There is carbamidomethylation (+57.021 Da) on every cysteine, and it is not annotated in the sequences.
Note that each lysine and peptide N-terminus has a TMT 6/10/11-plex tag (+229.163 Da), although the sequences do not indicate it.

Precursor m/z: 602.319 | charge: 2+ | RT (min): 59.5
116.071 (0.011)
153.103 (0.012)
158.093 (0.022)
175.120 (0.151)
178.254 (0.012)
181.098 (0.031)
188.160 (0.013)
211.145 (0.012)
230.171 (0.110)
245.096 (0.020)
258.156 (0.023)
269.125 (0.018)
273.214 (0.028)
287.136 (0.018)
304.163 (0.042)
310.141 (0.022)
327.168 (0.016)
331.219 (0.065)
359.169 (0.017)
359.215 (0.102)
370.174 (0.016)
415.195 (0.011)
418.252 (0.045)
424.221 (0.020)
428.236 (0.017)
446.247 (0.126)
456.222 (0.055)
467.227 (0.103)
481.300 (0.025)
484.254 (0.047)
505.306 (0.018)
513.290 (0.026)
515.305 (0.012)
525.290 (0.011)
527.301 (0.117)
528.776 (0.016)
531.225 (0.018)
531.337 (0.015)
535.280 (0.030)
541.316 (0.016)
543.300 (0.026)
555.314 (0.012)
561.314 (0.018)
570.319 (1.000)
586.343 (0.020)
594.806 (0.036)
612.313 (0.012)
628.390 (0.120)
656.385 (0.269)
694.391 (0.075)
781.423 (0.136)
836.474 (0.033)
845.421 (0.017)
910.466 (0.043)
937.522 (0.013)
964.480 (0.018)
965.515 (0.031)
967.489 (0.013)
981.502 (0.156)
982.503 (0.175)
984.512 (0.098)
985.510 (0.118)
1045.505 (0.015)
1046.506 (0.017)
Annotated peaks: 175.120 [y1] | 304.163 [y2] | 845.421 [y7] | 359.215 [b1] | 446.247 [b2] | 543.300 [b3] | 656.385 [b4] | 158.093 [y1-NH3] | 287.136 [y2-NH3] | 484.254 [y4-CH4SO] | 531.225 [y4-NH3] | 694.391 [y6-CH4SO] | 781.423 [y7-CH4SO] | 428.236 [b2-H2O] | 525.290 [b3-H2O] | 836.474 [b6-CH4SO] | 965.515 [b7-CH4SO] | 331.219 [a1] | 418.252 [a2] | 515.305 [a3] | 628.390 [a4] | 570.319 [prec-CH4SO++] | 230.171 [whole tag]
Proposed sequence: ESPLPM(+15.99)ER
Chance of being right: 80%
Competing matches: ESPLP(+15.99)MER, 20%
The peaks do not settle the modification site.
Protein match: Flagellar biosynthesis protein FlhF (Dhaf_4133, B8FTQ0) | Precursor neutral mass: 1202.623 Da

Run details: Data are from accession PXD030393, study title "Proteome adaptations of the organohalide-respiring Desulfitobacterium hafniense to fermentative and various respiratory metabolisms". Taxon: Desulfitobacterium hafniense DCB-2. Experimental condition: strain: DCB-2; material: cells; extract: OFF-Gel peptide fraction; fraction: 02. The peptides result from digestion with trypsin. Instrument used: Orbitrap Fusion Lumos. Fragmentation used: HCD.